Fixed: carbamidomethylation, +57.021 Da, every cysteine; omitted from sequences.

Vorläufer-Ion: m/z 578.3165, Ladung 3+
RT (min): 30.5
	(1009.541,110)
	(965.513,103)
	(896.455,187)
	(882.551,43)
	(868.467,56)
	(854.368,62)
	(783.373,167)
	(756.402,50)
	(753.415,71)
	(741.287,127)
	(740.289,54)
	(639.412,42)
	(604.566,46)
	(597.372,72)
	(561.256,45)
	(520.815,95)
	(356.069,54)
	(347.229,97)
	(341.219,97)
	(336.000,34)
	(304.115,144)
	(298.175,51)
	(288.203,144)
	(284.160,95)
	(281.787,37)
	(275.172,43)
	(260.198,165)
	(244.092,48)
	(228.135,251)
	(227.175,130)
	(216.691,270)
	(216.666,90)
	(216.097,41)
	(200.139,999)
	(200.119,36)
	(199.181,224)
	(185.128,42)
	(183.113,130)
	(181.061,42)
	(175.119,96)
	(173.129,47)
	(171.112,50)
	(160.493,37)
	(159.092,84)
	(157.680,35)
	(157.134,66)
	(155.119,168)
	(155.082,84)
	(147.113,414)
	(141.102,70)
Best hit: NILLADQGSSHHITVK
Assignment confidence: fairly confident, 90%
Modified residues: none
Chemical formula: C75H125N23O24
Calculated monoisotopic mass: 1731.9268 Da
Mass error: +0.5 ppm
Explained intensity: 37%
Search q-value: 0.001
Source protein: Desmoplakin (DSP, E1BKT9)
Protein positions: 700-715
Species: Bos taurus
Measured neutral mass: 1731.928 Da
Residues whose order the peaks leave open: N1-I2, L4-Q7, G8-H11, H12-I13, T14-V15
Annotation:
147.113  y1
200.139  a2
228.135  b2
341.219  b3
347.229  y3
597.372  y5
753.415  y14++
965.513  y9

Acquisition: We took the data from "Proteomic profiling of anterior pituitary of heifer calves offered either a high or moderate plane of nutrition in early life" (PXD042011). The analysed material came from Bos taurus. The study asks how an enhanced plane of nutrition in early life affects the anterior pituitary proteome of heifer calves. Calves were fed a high or moderate plane of nutrition from 3 to 21 weeks of age. Anterior pituitary tissue was then harvested for label-free proteomics. The sample: material: anterior pituitary; time: 21 weeks of age. Protease for the digest: trypsin. Fragmentation: HCD; instrument: Q Exactive HF.